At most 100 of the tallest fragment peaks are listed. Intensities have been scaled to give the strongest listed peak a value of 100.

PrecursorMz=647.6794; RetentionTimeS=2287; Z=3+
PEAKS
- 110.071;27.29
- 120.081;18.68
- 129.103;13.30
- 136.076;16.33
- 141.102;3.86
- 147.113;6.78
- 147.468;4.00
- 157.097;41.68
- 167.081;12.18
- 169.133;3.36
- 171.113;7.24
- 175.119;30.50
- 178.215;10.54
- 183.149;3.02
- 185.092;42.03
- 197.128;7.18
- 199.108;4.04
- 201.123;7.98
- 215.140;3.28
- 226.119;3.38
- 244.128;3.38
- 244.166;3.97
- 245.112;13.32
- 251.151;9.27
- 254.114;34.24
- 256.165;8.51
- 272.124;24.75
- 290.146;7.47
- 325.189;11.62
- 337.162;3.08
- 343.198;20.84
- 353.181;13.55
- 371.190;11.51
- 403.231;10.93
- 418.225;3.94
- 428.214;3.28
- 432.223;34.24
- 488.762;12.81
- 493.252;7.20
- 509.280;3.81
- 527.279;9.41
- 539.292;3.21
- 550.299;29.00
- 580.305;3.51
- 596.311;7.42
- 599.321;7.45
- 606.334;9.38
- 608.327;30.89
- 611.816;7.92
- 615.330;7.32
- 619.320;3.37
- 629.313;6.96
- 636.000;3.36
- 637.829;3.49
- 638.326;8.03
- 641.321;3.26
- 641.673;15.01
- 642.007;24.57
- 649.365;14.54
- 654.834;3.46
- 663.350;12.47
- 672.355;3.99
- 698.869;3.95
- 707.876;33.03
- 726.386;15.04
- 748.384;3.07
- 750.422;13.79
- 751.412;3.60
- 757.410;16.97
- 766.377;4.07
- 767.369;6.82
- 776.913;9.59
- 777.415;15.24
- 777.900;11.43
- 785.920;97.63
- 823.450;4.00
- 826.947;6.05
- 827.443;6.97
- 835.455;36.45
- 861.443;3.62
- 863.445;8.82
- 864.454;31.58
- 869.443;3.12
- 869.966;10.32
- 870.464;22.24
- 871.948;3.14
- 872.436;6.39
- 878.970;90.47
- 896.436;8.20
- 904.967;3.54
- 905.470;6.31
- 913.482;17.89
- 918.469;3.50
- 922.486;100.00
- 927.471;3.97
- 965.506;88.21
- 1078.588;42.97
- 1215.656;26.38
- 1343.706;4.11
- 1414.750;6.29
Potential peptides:
1) PSSVGVAQHLTNTVFIDR (0.99)
Molecular formula: C85H137N25O27
Monoisotopic mass: 1940.0116 Da
Error: +2.5 ppm
Bonds covered: 17 of 17
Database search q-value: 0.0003
Cleavage: one end was not made by the enzyme
Order not shown by the fragments: none
Assignments:
m/z 110.071: imm. H
m/z 120.081: imm. F
m/z 157.097: a2+
m/z 167.081: b2-H2O+
m/z 171.113: internal VA
m/z 175.119: y1+
m/z 185.092: b2+
m/z 197.128: internal LT-H2O
m/z 201.123: internal TV
m/z 215.140: internal LT
m/z 244.128: a3+
m/z 251.151: internal HL
m/z 254.114: b3-H2O+
m/z 256.165: internal VGV
m/z 272.124: b3+
m/z 290.146: y2+
m/z 325.189: y5++
m/z 337.162: internal AQH
m/z 343.198: a4+
m/z 353.181: b4-H2O+
m/z 371.190: b4+
m/z 403.231: y3+
m/z 428.214: b5+
m/z 432.223: b9++
m/z 488.762: b10++
m/z 527.279: b6+
m/z 539.292: b11++
m/z 550.299: y4+
m/z 580.305: b7-H2O+
m/z 596.311: b12++
m/z 599.321: y10-H2O++
m/z 608.327: y10++
m/z 615.330: y17+++
m/z 637.829: b13-H2O++
m/z 638.326: b13-NH3++
m/z 641.673: precursor-H2O+++
m/z 642.007: precursor-NH3+++
m/z 649.365: y5+
m/z 663.350: y11-H2O++
m/z 672.355: y11++
m/z 698.869: y12-H2O++
m/z 707.876: y12++
m/z 726.386: b8+
m/z 750.422: y6+
m/z 757.410: y13++
m/z 776.913: y14-H2O++
m/z 777.415: y14-NH3++
m/z 785.920: y14++
m/z 826.947: y15-NH3++
m/z 827.443: y15-NH3++ iso1
m/z 835.455: y15++
m/z 863.445: b9+
m/z 864.454: y7+
m/z 869.966: y16-H2O++
m/z 870.464: y16-NH3++
m/z 878.970: y16++
m/z 913.482: y17-H2O++
m/z 922.486: y17++
m/z 965.506: y8+
m/z 1078.588: y9+
m/z 1215.656: y10+
m/z 1343.706: y11+
m/z 1414.750: y12+

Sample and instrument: Conditions of this sample: run type: standard; material: synthetic tryptic peptide pool. MS instrument: Orbitrap Fusion ETD | fragmentation: HCD. These are synthetic peptides, not a digest.